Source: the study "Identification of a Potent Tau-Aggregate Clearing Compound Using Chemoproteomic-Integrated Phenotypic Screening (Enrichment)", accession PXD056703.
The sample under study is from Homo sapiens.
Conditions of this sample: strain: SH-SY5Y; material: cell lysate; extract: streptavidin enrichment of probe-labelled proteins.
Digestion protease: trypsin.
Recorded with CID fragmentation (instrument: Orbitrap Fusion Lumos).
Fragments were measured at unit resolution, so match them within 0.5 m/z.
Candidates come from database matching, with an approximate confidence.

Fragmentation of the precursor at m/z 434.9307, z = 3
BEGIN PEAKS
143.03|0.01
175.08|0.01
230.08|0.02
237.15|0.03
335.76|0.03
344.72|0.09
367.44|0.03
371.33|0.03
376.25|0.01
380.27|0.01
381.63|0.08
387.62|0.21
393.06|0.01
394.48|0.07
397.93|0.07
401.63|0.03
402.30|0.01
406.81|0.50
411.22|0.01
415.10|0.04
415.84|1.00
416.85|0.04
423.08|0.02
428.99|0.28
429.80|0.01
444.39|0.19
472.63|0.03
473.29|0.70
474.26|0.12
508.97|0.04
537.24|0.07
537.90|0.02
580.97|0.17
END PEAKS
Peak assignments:
473.29  y2+ +PK[+229.1629]
444.39  y4++ +GK[+229.1629]
508.97  y5++ +E
537.24  y6++ +G
580.97  y7++ +S
387.62  y7+++
230.08  b3+ +AAS
415.84  b7++
406.81  b7-H2O++
428.99  precursor-H2O+++
474.26  y2+ M+1
Interpretation: AASGEGK[+229.1629]PK[+229.1629]
Chance of being right: 99%
Monoisotopic mass: 1301.7709 Da; Precursor error: -0.5 ppm; Bonds covered: 5 of 8; From protein: Histone H1.3 (H1-3, P16402); Location: 112-120; Organism: Homo sapiens